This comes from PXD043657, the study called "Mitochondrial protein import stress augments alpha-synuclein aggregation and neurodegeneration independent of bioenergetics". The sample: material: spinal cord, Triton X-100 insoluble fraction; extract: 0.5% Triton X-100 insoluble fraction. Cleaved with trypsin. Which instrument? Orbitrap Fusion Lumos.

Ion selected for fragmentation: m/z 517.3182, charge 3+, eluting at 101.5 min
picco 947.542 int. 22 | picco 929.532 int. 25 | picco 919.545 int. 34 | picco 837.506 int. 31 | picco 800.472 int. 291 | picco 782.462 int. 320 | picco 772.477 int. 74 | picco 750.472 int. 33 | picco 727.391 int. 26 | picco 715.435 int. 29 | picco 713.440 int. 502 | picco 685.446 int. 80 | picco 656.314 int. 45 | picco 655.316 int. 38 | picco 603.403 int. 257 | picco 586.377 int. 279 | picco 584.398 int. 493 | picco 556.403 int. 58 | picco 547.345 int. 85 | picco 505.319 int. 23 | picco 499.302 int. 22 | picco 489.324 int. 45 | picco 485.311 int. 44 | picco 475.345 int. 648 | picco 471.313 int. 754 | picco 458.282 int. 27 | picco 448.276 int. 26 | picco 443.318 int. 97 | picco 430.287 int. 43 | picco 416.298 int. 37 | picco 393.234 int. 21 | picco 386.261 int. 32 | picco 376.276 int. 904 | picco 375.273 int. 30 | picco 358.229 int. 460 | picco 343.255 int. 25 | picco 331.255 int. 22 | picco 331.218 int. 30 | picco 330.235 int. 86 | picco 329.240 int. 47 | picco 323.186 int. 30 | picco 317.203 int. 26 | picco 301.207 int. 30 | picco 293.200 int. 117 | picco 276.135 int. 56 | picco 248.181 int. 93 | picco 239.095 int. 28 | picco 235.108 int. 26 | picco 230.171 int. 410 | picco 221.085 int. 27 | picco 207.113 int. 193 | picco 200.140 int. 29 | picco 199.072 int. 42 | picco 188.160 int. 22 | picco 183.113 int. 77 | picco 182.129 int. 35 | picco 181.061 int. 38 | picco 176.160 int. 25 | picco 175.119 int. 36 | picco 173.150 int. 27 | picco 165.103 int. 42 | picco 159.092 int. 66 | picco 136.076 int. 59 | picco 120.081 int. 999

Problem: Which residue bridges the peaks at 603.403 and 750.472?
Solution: The difference is 147.069, which corresponds to phenylalanine (F), residue mass 147.068.

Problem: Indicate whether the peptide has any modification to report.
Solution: Yes, namely a TMT 6/10/11-plex tag on the N-terminus and a TMT 6/10/11-plex tag on K9.

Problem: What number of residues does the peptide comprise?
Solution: 9 amino acid residues.

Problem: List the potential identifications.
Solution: [+229.1629]-QLLESFQVK[+229.1629]
Estimated probability: 99%

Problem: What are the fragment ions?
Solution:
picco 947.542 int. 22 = b6 | picco 929.532 int. 25 = b6-H2O | picco 919.545 int. 34 = a6 | picco 837.506 int. 31 = y5 | picco 800.472 int. 291 = b5 | picco 782.462 int. 320 = b5-H2O | picco 772.477 int. 74 = a5 | picco 750.472 int. 33 = y4 | picco 727.391 int. 26 = n/a | picco 715.435 int. 29 = n/a | picco 713.440 int. 502 = b4 | picco 685.446 int. 80 = a4 | picco 656.314 int. 45 = n/a | picco 655.316 int. 38 = n/a | picco 603.403 int. 257 = y3 | picco 586.377 int. 279 = y3-NH3 | picco 584.398 int. 493 = b3 | picco 556.403 int. 58 = a3 | picco 547.345 int. 85 = n/a | picco 505.319 int. 23 = n/a | picco 499.302 int. 22 = n/a | picco 489.324 int. 45 = n/a | picco 485.311 int. 44 = n/a | picco 475.345 int. 648 = y2 | picco 471.313 int. 754 = b2 | picco 458.282 int. 27 = n/a | picco 448.276 int. 26 = n/a | picco 443.318 int. 97 = a2 | picco 430.287 int. 43 = n/a | picco 416.298 int. 37 = n/a | picco 393.234 int. 21 = n/a | picco 386.261 int. 32 = n/a | picco 376.276 int. 904 = y1 | picco 375.273 int. 30 = n/a | picco 358.229 int. 460 = b1 | picco 343.255 int. 25 = n/a | picco 331.255 int. 22 = n/a | picco 331.218 int. 30 = n/a | picco 330.235 int. 86 = a1 | picco 329.240 int. 47 = n/a | picco 323.186 int. 30 = n/a | picco 317.203 int. 26 = n/a | picco 301.207 int. 30 = n/a | picco 293.200 int. 117 = n/a | picco 276.135 int. 56 = int. FQ | picco 248.181 int. 93 = n/a | picco 239.095 int. 28 = n/a | picco 235.108 int. 26 = int. SF | picco 230.171 int. 410 = tag ion | picco 221.085 int. 27 = n/a | picco 207.113 int. 193 = int. SF-CO | picco 200.140 int. 29 = n/a | picco 199.072 int. 42 = n/a | picco 188.160 int. 22 = n/a | picco 183.113 int. 77 = n/a | picco 182.129 int. 35 = n/a | picco 181.061 int. 38 = n/a | picco 176.160 int. 25 = n/a | picco 175.119 int. 36 = n/a | picco 173.150 int. 27 = n/a | picco 165.103 int. 42 = n/a | picco 159.092 int. 66 = n/a | picco 136.076 int. 59 = n/a | picco 120.081 int. 999 = immonium F

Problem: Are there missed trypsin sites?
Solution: No site was missed.

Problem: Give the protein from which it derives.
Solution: CD9 antigen (Cd9, P40240), residues 169 to 177.